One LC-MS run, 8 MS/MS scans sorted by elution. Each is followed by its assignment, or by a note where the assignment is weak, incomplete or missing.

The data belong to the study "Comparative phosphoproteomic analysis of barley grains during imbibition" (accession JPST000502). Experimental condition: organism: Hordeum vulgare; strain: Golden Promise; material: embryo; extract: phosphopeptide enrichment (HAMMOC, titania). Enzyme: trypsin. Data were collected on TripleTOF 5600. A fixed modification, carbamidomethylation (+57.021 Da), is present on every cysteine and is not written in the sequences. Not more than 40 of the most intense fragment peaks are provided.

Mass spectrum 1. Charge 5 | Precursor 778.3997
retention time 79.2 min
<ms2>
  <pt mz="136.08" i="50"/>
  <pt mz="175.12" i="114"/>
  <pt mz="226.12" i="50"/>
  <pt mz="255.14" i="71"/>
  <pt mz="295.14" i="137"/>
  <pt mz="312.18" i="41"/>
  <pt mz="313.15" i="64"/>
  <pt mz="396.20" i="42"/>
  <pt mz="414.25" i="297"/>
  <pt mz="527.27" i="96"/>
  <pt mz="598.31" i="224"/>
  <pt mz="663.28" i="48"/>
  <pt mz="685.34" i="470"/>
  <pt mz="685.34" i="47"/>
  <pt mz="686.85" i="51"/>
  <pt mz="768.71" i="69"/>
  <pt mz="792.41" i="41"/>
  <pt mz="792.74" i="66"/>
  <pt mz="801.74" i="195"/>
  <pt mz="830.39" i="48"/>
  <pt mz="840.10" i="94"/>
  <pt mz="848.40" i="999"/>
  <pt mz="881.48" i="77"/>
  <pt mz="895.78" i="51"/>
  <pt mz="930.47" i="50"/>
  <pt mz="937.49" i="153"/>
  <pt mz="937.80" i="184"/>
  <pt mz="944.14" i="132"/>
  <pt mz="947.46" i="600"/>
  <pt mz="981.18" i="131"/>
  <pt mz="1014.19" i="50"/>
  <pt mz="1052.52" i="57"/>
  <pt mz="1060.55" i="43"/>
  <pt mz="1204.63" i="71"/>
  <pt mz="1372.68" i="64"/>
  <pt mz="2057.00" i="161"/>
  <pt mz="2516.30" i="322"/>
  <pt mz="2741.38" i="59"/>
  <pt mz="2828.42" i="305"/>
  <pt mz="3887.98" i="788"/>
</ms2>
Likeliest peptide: no reliable match

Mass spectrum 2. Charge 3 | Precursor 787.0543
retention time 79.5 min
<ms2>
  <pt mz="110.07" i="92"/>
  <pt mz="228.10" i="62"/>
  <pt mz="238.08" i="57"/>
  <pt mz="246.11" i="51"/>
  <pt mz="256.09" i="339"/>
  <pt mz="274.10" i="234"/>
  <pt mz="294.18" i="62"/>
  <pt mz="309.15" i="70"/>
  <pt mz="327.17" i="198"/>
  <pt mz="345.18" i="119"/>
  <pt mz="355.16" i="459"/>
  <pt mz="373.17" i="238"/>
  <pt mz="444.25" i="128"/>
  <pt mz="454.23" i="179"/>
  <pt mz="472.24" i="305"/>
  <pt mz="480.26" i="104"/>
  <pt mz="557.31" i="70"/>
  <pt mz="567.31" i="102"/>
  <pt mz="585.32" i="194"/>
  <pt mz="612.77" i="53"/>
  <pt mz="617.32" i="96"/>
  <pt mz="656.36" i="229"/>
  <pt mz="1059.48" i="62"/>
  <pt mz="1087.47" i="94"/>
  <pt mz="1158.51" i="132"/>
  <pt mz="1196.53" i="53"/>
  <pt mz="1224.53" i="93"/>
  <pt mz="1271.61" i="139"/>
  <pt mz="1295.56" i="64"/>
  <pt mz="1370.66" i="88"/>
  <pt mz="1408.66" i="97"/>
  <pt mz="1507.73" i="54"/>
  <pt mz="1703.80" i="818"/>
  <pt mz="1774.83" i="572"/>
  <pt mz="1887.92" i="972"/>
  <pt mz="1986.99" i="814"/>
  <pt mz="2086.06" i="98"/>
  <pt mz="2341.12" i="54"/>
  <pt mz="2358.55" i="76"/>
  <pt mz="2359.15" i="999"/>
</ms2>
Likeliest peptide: N(deam)GTVVLAPSNPRDEYQHWFK
How sure: fairly confident, 85%
Elemental formula: C107H155N29O32 | Cleavages seen: 8 of 19 | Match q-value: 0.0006
Interpreted peaks: 110.07 (immonium H) | 246.11 (a3+) | 256.09 (b3-H2O+) | 274.10 (b3+) | 294.18 (y2+) | 345.18 (a4+) | 355.16 (b4-H2O+) | 373.17 (b4+) | 454.23 (b5-H2O+) | 472.24 (b5+) | 480.26 (y3+) | 567.31 (b6-H2O+) | 585.32 (b6+) | 617.32 (y4+) | 656.36 (b7+) | 1703.80 (y13+) | 1774.83 (y14+) | 1887.92 (y15+) | 1986.99 (y16+) | 2086.06 (y17+) | 2359.15 (p+)

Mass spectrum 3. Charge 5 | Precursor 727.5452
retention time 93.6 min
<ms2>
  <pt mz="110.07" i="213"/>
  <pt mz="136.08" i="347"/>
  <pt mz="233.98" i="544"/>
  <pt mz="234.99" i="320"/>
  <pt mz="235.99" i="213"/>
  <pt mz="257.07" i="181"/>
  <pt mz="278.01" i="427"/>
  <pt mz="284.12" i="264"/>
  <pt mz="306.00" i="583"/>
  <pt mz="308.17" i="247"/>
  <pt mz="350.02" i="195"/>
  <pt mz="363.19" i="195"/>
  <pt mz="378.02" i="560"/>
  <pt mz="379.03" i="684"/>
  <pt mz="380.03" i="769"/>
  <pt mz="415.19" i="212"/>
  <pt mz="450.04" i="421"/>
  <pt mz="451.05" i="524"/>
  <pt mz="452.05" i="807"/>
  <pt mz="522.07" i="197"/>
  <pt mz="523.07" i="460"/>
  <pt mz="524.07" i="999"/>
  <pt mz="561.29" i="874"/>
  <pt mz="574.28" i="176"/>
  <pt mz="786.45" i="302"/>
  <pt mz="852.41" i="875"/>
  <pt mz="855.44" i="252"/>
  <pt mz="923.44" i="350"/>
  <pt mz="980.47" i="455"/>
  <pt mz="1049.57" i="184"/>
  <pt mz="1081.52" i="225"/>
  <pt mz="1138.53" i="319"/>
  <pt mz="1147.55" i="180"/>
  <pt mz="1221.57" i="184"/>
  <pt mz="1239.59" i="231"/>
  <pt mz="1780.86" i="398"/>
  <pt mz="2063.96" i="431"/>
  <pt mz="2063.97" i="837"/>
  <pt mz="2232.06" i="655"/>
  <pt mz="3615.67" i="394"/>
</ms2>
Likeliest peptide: no reliable match

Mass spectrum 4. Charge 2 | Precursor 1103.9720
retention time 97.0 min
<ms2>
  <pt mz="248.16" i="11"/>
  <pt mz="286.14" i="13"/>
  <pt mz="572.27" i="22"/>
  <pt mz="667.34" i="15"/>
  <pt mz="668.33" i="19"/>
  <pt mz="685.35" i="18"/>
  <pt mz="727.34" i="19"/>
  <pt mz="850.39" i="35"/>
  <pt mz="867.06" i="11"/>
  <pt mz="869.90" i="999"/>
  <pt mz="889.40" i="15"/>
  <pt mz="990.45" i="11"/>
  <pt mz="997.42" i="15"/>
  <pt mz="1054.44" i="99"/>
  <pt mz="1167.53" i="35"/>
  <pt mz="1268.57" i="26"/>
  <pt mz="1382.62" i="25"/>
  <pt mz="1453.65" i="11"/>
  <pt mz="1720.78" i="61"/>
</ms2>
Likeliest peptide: DAVANTLGM(ox)GGDNTSTAKDT(ph)TA
How sure: doubtful, 20%
Alternative assignments: DAVANTLGM(ox)GGDNTS(ph)TAKDTTA (doubtful, 15%); DAVANTLGM(ox)GGDNTSTAKDTT(ph)A (doubtful, 15%); DAVANTLGM(ox)GGDNTST(ph)AKDTTA (doubtful, 5%)
Same sequence; the site is what is uncertain.
Interpreted peaks under the best match: 286.14 (b3+) | 572.27 (b6+) | 667.34 (b7-H2O+) | 668.33 (b7-NH3+) | 685.35 (b7+) | 889.40 (b9+) | 1720.78 (b18+)

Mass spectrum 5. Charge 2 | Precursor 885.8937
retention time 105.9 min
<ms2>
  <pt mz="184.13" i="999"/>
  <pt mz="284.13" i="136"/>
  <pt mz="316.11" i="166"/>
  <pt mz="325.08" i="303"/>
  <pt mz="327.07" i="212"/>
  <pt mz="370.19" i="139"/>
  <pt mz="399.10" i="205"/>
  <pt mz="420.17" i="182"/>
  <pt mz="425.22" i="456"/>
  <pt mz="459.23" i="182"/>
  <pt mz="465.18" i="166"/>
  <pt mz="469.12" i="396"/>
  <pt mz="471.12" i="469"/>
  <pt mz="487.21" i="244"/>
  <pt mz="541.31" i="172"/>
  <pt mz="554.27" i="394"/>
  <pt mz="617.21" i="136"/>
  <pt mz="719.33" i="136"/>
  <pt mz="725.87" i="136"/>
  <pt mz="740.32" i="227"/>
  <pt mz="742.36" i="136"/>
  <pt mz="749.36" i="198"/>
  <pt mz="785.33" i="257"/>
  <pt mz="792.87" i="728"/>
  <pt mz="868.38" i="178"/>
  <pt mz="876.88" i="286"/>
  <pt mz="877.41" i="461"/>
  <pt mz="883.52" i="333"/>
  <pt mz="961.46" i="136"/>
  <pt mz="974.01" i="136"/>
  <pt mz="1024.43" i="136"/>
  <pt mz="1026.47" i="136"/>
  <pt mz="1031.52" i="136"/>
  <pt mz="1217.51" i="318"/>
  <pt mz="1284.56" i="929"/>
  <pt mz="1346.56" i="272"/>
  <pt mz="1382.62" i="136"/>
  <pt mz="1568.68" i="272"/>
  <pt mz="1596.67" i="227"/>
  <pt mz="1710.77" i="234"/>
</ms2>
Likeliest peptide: GESGRPYHFGEESYR
How sure: confident, 99%
Elemental formula: C77H107N23O26 | Cleavages seen: 8 of 14 | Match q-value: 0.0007
Interpreted peaks: 316.11 (internal GEE) | 425.22 (y3+) | 554.27 (y4+) | 740.32 (y6+) | 749.36 (y12++) | 792.87 (y13++) | 876.88 (p-H2O++) | 1024.43 (y8+) | 1217.51 (b11+) | 1284.56 (y10+) | 1346.56 (b12+) | 1568.68 (a14+) | 1596.67 (b14+)

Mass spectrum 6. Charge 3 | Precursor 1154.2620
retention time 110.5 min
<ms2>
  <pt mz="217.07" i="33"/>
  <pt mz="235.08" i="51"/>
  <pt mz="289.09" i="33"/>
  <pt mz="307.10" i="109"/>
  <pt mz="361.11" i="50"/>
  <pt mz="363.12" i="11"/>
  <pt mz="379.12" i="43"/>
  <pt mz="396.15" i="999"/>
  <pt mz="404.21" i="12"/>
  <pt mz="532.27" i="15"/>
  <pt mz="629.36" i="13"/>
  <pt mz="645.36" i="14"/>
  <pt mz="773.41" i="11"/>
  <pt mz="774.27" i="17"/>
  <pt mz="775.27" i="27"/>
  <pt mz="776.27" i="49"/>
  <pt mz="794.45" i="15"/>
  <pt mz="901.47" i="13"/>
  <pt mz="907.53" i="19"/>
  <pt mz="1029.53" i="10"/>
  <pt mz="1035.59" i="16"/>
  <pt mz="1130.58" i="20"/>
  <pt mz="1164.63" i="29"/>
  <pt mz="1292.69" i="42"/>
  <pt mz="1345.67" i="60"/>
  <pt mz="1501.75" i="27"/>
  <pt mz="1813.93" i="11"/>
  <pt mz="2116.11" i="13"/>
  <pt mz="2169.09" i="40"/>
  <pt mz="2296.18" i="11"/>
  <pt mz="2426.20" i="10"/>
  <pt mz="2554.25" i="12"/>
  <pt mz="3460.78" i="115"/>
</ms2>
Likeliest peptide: no confident match

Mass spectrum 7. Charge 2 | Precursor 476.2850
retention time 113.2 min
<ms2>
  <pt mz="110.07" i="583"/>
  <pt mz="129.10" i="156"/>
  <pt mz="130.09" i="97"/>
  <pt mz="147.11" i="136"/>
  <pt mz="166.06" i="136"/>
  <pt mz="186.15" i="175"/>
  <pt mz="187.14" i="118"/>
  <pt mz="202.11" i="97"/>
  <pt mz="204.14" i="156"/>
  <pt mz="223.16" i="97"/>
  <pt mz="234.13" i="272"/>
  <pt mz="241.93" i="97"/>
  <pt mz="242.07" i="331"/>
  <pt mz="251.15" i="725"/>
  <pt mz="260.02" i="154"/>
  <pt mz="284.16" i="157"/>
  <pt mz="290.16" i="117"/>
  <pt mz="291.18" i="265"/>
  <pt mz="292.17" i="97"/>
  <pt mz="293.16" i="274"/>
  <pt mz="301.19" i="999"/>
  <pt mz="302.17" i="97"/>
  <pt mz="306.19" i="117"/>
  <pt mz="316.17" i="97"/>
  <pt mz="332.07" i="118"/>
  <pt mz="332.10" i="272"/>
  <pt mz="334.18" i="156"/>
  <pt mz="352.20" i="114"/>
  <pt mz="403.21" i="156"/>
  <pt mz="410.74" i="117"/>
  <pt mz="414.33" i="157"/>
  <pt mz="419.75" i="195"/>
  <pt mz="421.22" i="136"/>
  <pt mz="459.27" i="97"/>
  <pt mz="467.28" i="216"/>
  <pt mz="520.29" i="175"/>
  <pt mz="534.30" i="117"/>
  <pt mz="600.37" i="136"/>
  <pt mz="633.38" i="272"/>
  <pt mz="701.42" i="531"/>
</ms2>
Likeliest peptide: LHTISVPGK
How sure: confident, 99%
Elemental formula: C43H74N12O12 | Cleavages seen: 6 of 8 | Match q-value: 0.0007
Interpreted peaks: 110.07 (immonium H) | 129.10 (y1-H2O+) | 130.09 (y1-NH3+) | 147.11 (y1+) | 204.14 (y2+) | 223.16 (a2+) | 251.15 (b2+) | 284.16 (y3-NH3+) | 301.19 (y3+) | 334.18 (b3-H2O+) | 352.20 (b3+) | 410.74 (y8-H2O++) | 419.75 (y8++) | 467.28 (p-H2O++) | 534.30 (b5-H2O+) | 600.37 (y6+) | 633.38 (b6-H2O+) | 701.42 (y7+)

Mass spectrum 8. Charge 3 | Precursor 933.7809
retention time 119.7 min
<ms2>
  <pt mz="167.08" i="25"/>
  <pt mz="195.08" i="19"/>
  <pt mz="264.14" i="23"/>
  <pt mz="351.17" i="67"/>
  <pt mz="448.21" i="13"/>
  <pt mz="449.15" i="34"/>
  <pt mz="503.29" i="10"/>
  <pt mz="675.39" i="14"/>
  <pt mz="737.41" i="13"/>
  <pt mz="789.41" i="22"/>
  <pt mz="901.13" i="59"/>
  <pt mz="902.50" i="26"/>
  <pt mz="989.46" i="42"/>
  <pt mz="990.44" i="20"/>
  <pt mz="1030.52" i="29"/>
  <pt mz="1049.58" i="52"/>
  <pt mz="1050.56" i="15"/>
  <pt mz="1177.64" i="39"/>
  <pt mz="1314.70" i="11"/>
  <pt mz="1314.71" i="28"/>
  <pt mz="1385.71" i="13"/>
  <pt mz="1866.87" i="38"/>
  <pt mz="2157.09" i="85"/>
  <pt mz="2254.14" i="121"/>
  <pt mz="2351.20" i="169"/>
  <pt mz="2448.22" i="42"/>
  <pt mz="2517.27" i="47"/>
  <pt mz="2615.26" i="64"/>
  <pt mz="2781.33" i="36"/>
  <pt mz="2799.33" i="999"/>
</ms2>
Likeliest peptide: PS(ph)PSPPPPASGAQYAHQFLNTALSQR
How sure: leaning, 65%
Alternative assignments: PSPS(ph)PPPPASGAQYAHQFLNTALSQR (doubtful, 30%)
Same sequence; the site is what is uncertain.
Interpreted peaks under the best match: 167.08 (b2-H3PO4+) | 264.14 (b3-H3PO4+) | 351.17 (b4-H3PO4+) | 448.21 (b5-H3PO4+) | 449.15 (b4+) | 503.29 (y4+) | 675.39 (y6+) | 789.41 (y7+) | 901.13 (p-H3PO4+++) | 902.50 (y8+) | 1030.52 (y19++) | 1049.58 (y9+) | 1177.64 (y10+) | 1314.70 (y11+) | 1385.71 (y12+) | 2157.09 (y20+) | 2254.14 (y21+) | 2351.20 (y22+) | 2517.27 (y24-H2O+) | 2799.33 (p+)